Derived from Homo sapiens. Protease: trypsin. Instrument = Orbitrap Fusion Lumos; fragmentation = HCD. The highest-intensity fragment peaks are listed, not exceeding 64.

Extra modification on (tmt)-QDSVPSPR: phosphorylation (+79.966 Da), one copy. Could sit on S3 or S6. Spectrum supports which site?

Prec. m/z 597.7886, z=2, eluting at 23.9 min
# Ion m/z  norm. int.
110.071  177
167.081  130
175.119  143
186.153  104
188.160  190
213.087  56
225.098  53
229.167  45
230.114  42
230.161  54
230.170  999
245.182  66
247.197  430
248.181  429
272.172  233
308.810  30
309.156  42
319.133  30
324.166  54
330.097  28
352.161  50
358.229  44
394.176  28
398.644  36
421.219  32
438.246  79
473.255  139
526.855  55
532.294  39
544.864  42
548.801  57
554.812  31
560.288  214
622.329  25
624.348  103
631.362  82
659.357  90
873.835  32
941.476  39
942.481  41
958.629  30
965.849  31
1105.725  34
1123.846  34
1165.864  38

On the basis of b3 at 560.288 and b4 at 659.357, the site that fits is S6, not S3. With the modification at S6, the peptide reads (tmt)-QDSVPS(ph)PR.

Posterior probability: 99%
Marked peaks: 175.119 -> y1, 230.170 -> intact tag, 272.172 -> y2, 358.229 -> b1, 438.246 -> y4-H3PO4, 473.255 -> b2, 532.294 -> a3, 548.801 -> precursor-H3PO4++, 560.288 -> b3, 624.348 -> y6-H3PO4, 631.362 -> a4, 659.357 -> b4